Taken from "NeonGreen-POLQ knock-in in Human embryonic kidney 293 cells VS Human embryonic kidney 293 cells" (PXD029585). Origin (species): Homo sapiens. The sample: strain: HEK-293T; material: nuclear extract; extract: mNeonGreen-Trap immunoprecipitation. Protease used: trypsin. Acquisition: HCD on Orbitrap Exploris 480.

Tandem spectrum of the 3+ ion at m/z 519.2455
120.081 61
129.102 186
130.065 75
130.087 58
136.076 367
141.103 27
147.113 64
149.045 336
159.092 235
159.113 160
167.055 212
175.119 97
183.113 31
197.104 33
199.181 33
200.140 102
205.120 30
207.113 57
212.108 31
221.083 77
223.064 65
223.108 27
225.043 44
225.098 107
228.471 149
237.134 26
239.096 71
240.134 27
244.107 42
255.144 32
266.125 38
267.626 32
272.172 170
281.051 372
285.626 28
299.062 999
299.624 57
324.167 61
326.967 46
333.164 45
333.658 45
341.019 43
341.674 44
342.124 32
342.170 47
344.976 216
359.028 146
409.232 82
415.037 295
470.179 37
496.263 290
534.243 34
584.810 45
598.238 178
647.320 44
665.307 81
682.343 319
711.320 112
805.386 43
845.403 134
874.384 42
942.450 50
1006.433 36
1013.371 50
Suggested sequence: M[Oxidation]GHQQLYWSHPR
Assignment confidence: 99%
Modifications: oxidation on M1; Chemical formula: C69H98N22O18S; Calculated monoisotopic mass: 1554.7150 Da; Error: -0.2 ppm; Matched intensity: 34%; Backbone bonds with an ion: 9 of 11; Protein: Small ribosomal subunit protein uS14 (RPS29, P62273); Position in protein: 1-12; Protein's organism: Homo sapiens; Stretches of unproven order: M1-H3
Ion assignments:
136.076 → imm Y
159.092 → imm W
175.119 → y1
205.120 → y3²⁺
255.144 → y2-NH3
272.172 → y2
299.624 → b5²⁺
333.164 → y5-NH3²⁺
341.674 → y5²⁺
342.124 → b3
409.232 → y3
470.179 → b4
496.263 → y4
534.243 → b5-CH4SO
598.238 → b5
665.307 → y5-NH3
682.343 → y5
711.320 → b6
845.403 → y6
874.384 → b7